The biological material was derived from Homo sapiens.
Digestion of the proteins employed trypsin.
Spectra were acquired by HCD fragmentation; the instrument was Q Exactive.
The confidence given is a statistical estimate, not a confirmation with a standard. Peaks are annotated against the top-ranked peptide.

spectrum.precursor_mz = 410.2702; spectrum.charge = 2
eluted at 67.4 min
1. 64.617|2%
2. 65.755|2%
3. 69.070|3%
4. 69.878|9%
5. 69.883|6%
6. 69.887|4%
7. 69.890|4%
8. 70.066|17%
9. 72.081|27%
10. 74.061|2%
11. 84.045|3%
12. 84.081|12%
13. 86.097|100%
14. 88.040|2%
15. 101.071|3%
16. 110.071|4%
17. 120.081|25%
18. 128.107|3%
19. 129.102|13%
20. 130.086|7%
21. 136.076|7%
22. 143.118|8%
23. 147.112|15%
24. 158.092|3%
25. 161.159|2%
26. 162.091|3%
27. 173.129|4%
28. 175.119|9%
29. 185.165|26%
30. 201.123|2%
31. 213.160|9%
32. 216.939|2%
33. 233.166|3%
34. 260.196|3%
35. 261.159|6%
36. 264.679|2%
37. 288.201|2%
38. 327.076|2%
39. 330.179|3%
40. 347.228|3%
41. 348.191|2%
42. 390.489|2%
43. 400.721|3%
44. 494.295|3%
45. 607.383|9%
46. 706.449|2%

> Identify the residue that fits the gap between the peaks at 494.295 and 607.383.
They sit 113.088 apart, and that matches leucine or isoleucine (L/I) (residue mass 113.084).

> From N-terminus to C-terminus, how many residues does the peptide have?
It contains 7 residues.

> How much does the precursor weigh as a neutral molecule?
818.526 Da, where the mass equals 2 times (m/z − 1.00728).

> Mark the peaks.
147.112 → y1
260.196 → y2
347.228 → y3
494.295 → y4
607.383 → y5
706.449 → y6
213.160 → b2
129.102 → y1-H2O
130.086 → y1-NH3
185.165 → a2
173.129 → int SL-CO
201.123 → int SL
233.166 → int LF-CO
261.159 → int LF
330.179 → int LFS-H2O
348.191 → int LFS
72.081 → immonium V
84.081 → immonium K-NH3
86.097 → immonium L/I
120.081 → immonium F

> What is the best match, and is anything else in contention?
LVLFSLK
Probability correct: 99%
Not ruled out: n/a

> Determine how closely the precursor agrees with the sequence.
The calculated m/z comes out at 410.2706, for an error of -0.9 ppm.

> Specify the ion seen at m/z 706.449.
The peak at m/z 706.449 is assigned to y6, which represents the last 6 residues (VLFSLK), charge 1+.

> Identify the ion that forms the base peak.
It is immonium L/I at m/z 86.097: the immonium ion of leucine or isoleucine.